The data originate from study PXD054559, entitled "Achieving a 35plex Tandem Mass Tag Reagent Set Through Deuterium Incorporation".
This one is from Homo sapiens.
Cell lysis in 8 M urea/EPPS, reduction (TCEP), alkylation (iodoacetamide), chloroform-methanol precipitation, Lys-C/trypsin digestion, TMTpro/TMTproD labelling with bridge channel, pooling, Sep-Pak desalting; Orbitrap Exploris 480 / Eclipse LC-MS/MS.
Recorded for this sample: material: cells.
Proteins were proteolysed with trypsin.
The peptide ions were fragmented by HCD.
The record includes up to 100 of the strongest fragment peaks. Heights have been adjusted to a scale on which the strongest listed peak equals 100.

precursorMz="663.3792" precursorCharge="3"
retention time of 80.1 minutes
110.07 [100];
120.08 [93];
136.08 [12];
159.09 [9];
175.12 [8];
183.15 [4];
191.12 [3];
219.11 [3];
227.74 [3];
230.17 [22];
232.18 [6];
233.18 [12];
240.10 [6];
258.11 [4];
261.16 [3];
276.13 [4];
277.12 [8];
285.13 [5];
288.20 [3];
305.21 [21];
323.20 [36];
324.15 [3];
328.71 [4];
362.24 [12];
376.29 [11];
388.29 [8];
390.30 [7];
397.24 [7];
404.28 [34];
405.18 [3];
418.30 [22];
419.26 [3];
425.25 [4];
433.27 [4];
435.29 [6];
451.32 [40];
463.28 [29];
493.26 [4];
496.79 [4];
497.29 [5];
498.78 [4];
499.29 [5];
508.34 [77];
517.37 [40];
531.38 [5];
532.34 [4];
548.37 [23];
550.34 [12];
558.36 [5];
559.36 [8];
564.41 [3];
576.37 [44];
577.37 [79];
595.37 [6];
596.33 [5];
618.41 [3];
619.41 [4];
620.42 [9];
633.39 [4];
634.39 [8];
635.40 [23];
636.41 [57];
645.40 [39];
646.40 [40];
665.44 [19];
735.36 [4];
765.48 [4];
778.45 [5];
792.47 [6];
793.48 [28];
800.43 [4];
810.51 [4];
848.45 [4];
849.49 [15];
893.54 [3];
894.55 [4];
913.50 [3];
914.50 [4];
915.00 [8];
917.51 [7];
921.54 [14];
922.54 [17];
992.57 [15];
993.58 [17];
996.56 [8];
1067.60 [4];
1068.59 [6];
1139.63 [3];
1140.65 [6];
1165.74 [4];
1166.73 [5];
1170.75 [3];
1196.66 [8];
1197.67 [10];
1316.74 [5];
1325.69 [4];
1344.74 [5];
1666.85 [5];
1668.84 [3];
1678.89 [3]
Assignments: y1 = 451.32 | y2 = 508.34 | y3 = 645.40 | y3 2+ = 323.20 | y4 = 792.47 | y5 = 849.49 | y5 2+ = 425.25 | y6 = 996.56 | y6 2+ = 498.78 | y7 = 1067.60 | b1 = 404.28 | b2 = 517.37 | b4 = 793.48 | b5 = 921.54 | b6 = 992.57 | b8 = 1196.66 | a1 = 376.29 | a4 = 765.48 | internal AF-CO = 191.12 | internal AF = 219.11 | internal EQ-H2O = 240.10 | internal EQ = 258.11 | internal LF = 261.16 | internal AFG = 276.13 | internal FE = 277.12 | internal FH = 285.13 | internal FEQ = 405.18 | imm(H) = 110.07 | imm(F) = 120.08 | tag ion = 305.21 | b6 13C = 993.58 | b8 13C = 1197.67
Best candidate: [TMTpro]-VLFEQAFGFHGK[TMTpro]
Conf.: 99%
PTMs: a TMTpro tag on the N-terminus and a TMTpro tag on K12; Formula: C83[13C]14H144N18[15N]4O22; Calculated mass: 1987.1177 Da; Matched intensity: 50%; Backbone bonds with an ion: 10 of 11; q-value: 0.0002; Taxon: Homo sapiens; Observed mass: 1987.116 Da